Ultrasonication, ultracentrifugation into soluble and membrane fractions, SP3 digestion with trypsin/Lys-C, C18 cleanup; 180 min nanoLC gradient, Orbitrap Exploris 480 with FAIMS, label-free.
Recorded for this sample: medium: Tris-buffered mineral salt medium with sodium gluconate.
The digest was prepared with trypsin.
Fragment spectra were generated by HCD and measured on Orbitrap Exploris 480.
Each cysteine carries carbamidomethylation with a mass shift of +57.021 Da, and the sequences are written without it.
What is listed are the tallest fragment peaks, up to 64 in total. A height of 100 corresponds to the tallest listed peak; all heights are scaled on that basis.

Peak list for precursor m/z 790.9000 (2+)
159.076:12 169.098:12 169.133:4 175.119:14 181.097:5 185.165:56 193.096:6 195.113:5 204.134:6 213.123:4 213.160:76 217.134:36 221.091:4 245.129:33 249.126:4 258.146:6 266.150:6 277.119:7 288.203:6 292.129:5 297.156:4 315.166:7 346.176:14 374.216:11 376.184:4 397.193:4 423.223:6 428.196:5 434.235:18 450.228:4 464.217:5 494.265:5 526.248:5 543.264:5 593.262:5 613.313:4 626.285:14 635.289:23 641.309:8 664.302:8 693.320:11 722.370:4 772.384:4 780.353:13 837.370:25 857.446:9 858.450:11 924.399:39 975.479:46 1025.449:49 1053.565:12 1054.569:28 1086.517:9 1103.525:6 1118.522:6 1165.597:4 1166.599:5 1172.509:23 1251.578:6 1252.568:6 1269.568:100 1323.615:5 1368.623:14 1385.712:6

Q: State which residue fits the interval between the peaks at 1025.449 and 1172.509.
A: It works out to 147.060, which fits phenylalanine (F) (residue mass 147.068).

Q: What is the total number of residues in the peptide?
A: 16 residues.

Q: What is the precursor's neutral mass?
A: It comes to 1579.785 Da, via (m/z − 1.00728) × 2.

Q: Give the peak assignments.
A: y1 +R = 175.119, y4 +TSA = 434.235, y7 +GSD = 693.320, y8 +S = 780.353, y9 +G = 837.370, y10 +S = 924.399, y11 +T = 1025.449, y12 +F = 1172.509, y13 +P = 1269.568, y13++ = 635.289, y14 +V = 1368.623, b2 +VI = 213.160, y13-H2O++ = 626.285, a2 = 185.165, internal SA = 159.076, internal PF-CO = 217.134, internal PF = 245.129, internal PFT = 346.176

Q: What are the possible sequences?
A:
#1 VIVPFTSGSGSDTSAR	almost certain

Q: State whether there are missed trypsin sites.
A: Zero missed sites.

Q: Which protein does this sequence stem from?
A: Extra-cytoplasmic solute receptor protein (bug, Q1LCA8), residues 35 to 50.

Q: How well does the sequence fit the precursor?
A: m/z calculated: 790.8994. Resulting error: +0.8 ppm.

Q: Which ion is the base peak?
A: Ion: y13. m/z: 1269.568. Corresponds to the last 13 residues (PFTSGSGSDTSAR), charge 1+.